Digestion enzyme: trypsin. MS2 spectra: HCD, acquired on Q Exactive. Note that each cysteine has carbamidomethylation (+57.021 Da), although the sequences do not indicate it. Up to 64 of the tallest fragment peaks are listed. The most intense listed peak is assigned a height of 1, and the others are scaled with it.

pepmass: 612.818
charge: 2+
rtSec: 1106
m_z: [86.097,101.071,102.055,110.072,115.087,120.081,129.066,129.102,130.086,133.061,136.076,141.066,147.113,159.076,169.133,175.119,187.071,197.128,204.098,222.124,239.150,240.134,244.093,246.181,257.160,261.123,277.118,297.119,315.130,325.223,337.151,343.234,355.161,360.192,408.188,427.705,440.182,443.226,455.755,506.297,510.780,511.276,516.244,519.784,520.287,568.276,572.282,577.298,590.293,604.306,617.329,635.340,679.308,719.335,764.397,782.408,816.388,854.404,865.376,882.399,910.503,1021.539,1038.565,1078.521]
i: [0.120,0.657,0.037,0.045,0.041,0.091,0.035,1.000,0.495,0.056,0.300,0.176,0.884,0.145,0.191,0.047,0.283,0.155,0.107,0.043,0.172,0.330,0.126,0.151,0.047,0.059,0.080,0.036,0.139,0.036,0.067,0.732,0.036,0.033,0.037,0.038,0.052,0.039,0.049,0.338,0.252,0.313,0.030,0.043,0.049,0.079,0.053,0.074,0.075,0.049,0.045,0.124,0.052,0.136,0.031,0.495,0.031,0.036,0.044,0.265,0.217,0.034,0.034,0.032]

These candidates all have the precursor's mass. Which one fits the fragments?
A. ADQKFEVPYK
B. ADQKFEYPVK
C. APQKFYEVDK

The answer is B, ADQKFEYPVK. A count of matched b and y ions gives 15 for A, 18 for B and 3 for C.

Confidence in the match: 99%
Assignments:
147.113  y1
246.181  y2
343.234  y3
506.297  y4
635.340  y5
782.408  y6
910.503  y7
455.755  y7^2
1038.565  y8
519.784  y8^2
577.298  y9^2
187.071  b2
315.130  b3
443.226  b4
590.293  b5
719.335  b6
882.399  b7
1078.521  b9
129.102  y1-H2O
130.086  y1-NH3
325.223  y3-H2O
617.329  y5-H2O
764.397  y6-H2O
1021.539  y8-NH3
510.780  y8-H2O^2
511.276  y8-NH3^2
297.119  b3-H2O
572.282  b5-H2O
865.376  b7-NH3
159.076  a2
854.404  a7
604.306  precursor-NH3^2
169.133  internal-PV-CO
197.128  internal-PV
244.093  internal-DQ
257.160  internal-QK
261.123  internal-YP
277.118  internal-FE
360.192  internal-YPV
440.182  internal-FEY
568.276  internal-KFEY
101.071  Imm-Q
102.055  Imm-E
120.081  Imm-F
136.076  Imm-Y
520.287  y8^2 isotope